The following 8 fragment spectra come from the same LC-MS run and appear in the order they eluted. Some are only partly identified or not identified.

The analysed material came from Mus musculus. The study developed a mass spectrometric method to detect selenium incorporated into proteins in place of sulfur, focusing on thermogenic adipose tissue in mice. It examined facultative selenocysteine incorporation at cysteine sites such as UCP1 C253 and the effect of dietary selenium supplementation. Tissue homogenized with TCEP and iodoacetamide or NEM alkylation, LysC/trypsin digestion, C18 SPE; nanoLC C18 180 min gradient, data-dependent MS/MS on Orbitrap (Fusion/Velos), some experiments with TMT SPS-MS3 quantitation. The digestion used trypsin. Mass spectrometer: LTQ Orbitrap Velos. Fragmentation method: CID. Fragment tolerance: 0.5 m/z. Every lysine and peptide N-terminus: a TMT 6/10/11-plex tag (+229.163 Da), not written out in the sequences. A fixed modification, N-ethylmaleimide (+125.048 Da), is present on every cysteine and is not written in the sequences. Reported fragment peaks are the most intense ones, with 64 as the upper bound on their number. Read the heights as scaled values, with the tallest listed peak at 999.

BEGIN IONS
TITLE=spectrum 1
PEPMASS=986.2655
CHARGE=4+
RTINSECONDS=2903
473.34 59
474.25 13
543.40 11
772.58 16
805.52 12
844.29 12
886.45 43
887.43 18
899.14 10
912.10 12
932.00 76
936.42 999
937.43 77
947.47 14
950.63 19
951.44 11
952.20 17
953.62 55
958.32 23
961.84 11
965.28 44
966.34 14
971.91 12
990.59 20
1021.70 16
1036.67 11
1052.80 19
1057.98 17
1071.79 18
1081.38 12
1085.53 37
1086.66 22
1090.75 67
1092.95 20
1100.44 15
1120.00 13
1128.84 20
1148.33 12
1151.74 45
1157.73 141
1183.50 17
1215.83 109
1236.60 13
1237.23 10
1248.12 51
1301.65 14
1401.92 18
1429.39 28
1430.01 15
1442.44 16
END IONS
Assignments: y(2) 473.34 | y(8) 1085.53 | y(22)^2+ 1128.84 | b(17)^2+ 936.42 | b(23)^2+ 1215.83 | b(28)^2+ 1429.39 | y(2) M+1 474.25 | y(8) M+1 1086.66
Best match: NSPPPSSYPSVENTGGAVAGPHPGGSLLPTDEGLPK
Reliability: 0.90

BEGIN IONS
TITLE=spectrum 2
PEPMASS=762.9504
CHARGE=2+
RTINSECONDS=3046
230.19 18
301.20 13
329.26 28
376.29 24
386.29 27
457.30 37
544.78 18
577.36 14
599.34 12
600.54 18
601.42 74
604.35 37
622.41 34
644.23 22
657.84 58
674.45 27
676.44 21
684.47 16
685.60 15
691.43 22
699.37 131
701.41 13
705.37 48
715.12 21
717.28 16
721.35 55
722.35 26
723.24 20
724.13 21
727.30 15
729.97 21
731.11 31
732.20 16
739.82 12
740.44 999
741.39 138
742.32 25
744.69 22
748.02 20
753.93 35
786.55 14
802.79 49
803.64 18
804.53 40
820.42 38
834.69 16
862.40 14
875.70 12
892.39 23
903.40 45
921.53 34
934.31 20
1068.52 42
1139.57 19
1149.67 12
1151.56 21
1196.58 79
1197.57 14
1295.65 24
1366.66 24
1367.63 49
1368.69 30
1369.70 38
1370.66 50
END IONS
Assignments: y(1) 376.29 | y(4) 691.43 | y(7) 1068.52 | b(2) 457.30 | y(4)-17 674.45 | y(5)-18 804.53 | precursor-18^2+ 753.93
Best match: NIFVMSDIK
Reliability: 0.70
Lower-ranked matches: VLGTFSSMKP - 0.10

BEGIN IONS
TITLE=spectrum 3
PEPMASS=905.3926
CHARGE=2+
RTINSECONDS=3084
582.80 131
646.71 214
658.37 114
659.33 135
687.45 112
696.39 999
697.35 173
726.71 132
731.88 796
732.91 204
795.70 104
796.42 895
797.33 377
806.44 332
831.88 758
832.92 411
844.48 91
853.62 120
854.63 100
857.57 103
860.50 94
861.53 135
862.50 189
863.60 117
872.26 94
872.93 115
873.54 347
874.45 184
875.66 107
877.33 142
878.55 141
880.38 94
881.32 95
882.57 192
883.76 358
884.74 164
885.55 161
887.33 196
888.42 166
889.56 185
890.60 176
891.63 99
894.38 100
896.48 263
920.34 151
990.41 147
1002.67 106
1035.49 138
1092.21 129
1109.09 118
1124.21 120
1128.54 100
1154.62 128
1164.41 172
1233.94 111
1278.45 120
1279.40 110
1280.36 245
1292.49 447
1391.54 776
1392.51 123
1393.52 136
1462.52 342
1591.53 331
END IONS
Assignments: b(5) 920.34 | b(6) 1035.49 | b(7) 1164.41 | b(8) 1292.49 | b(9) 1391.54 | b(10) 1462.52 | b(11) 1591.53 | precursor-18^2+ 896.48 | b(9) M+1 1392.51
Best match: FECGEDEQVAEAE
Reliability: 0.99

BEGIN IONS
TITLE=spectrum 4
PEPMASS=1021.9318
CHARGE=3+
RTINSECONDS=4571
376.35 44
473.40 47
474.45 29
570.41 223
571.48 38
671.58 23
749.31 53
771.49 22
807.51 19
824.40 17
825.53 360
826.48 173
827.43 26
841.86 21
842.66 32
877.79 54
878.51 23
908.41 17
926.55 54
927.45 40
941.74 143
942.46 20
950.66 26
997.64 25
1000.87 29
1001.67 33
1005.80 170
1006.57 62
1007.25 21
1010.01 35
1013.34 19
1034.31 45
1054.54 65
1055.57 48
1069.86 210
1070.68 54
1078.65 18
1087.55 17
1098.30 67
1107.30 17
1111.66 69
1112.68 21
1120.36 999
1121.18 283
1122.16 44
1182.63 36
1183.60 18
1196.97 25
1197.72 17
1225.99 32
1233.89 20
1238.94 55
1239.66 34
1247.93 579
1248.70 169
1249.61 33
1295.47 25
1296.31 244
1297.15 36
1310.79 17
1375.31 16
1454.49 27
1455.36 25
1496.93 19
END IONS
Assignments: y(1) 376.35 | y(2) 473.40 | y(3) 570.41 | y(4) 671.58 | y(6) 825.53 | y(7) 926.55 | y(8) 997.64 | y(9) 1054.54 | y(10) 1182.63 | y(11) 1310.79 | b(3) 771.49 | b(10) 1496.93 | b(12)^2+ 877.79 | b(13)^2+ 941.74 | b(14)^2+ 1005.80 | b(15)^2+ 1034.31 | b(16)^2+ 1069.86 | b(17)^2+ 1120.36 | b(20)^2+ 1247.93 | b(21)^2+ 1296.31 | y(3) M+1 571.48 | y(6) M+1 826.48 | y(7) M+1 927.45 | y(9) M+1 1055.57 | y(10) M+1 1183.60
Best match: SPKPLLTGLMWAQQGATPGTPPK
Reliability: 0.99

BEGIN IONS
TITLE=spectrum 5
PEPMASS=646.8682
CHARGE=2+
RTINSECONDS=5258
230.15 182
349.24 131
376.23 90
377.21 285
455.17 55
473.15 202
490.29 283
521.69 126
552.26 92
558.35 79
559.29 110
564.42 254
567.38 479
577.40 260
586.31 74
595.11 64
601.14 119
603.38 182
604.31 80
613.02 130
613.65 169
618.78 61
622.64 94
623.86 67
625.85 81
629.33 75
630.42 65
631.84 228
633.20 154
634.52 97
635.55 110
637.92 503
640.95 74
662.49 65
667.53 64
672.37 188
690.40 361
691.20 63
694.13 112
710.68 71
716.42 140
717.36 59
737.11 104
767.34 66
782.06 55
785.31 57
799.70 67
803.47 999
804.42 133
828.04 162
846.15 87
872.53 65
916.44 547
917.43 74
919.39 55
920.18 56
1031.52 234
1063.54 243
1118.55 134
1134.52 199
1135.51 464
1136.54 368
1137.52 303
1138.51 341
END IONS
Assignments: y(4) 603.38 | y(5) 716.42 | y(7) 916.44 | b(1) 377.21 | b(2) 490.29 | b(3) 577.40 | b(4) 690.40 | b(6) 1031.52 | b(7) 1118.55 | y(3)-17 473.15 | y(4)-17 586.31 | y(6)-18 785.31 | b(3)-18 559.29 | b(4)-18 672.37 | a(1) 349.24 | a(4) 662.49 | y(6) or b(5) 803.47 | precursor-18^2+ 637.92 | y(4) M+1 604.31 | y(5) M+1 717.36 | y(7) M+1 917.43
Best match: FLSILCSR
Reliability: 0.99

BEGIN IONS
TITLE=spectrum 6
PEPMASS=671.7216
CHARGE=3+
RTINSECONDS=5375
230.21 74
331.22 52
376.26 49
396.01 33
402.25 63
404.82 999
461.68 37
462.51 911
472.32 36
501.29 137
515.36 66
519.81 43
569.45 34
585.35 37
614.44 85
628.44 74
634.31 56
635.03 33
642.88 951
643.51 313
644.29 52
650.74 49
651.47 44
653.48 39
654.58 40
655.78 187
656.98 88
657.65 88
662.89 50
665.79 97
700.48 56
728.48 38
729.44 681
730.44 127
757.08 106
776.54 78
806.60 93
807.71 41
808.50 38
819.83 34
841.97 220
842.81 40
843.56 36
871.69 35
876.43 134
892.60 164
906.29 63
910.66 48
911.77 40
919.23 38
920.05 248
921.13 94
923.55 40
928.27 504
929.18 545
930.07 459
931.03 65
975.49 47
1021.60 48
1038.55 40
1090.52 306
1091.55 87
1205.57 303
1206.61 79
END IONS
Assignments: y(4)^2+ 404.82 | y(5) 923.55 | y(5)^2+ 462.51 | y(6) 1038.55 | y(6)^2+ 519.81 | y(7)^2+ 569.45 | y(8)^2+ 642.88 | y(9)^2+ 700.48 | y(10)^2+ 757.08 | y(11)^2+ 806.60 | y(12)^2+ 841.97 | b(1) 331.22 | b(2) 402.25 | b(3) 501.29 | b(4) 614.44 | b(5) 729.44 | b(6) 876.43 | b(7) 975.49 | b(8) 1090.52 | b(9) 1205.57 | b(12)^2+ 920.05 | y(2)-17 515.36 | y(3)-17 628.44 | precursor-18^3+ 665.79 | b(5) M+1 730.44 | b(8) M+1 1091.55 | b(9) M+1 1206.61
Best match: TAVLDFVDDYLKR
Reliability: 0.99

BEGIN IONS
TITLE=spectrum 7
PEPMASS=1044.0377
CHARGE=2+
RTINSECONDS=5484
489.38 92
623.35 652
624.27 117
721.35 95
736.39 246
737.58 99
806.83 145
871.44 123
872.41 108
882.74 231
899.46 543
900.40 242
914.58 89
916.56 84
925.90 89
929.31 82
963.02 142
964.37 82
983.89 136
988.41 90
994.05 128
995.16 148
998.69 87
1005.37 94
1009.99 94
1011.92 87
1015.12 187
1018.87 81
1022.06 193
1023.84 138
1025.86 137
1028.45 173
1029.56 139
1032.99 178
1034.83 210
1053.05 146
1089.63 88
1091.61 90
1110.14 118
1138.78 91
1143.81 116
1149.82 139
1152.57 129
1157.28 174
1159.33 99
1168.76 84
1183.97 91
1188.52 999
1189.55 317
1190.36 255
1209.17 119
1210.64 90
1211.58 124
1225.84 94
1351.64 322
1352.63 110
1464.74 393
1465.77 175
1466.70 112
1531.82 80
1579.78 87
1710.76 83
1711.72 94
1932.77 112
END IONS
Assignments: y(2) 489.38 | y(7) 1091.61 | y(8) 1188.52 | y(9) 1351.64 | y(10) 1464.74 | y(11) 1579.78 | y(12) 1710.76 | b(3) 623.35 | b(4) 736.39 | b(5) 899.46 | a(5) 871.44 | precursor-18^2+ 1034.83 | b(3) M+1 624.27 | b(4) M+1 737.58 | b(5) M+1 900.40 | y(8) M+1 1189.55 | y(9) M+1 1352.63 | y(10) M+1 1465.77
Best match: FMDLYPCSASELK
Reliability: 0.99

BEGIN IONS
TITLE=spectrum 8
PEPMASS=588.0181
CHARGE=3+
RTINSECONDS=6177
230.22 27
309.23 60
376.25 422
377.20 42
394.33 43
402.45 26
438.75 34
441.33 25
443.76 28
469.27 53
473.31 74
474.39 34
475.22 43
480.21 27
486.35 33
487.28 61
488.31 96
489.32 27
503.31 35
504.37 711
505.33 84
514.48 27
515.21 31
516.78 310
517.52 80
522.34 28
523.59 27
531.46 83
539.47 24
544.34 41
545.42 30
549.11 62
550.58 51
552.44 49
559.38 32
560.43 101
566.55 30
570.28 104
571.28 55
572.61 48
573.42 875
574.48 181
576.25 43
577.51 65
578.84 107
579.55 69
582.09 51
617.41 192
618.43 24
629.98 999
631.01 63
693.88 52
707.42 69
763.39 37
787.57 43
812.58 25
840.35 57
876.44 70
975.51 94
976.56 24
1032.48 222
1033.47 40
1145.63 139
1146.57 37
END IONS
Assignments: y(1) 376.25 | y(2) 504.37 | y(3) 617.41 | y(5) 787.57 | y(5)^2+ 394.33 | y(6)^2+ 443.76 | b(2) 515.21 | b(4) 763.39 | b(5) 876.44 | b(5)^2+ 438.75 | b(6) 975.51 | b(6)^2+ 488.31 | b(7) 1032.48 | b(7)^2+ 516.78 | b(8) 1145.63 | b(8)^2+ 573.42 | b(9)^2+ 629.98 | b(10)^2+ 693.88 | y(2)-18 486.35 | y(1) M+1 377.20 | y(2) M+1 505.33 | y(3) M+1 618.43 | b(6) M+1 976.56 | b(7) M+1 1033.47 | b(8) M+1 1146.57
Best match: GCTFLVGLIQK
Reliability: 0.99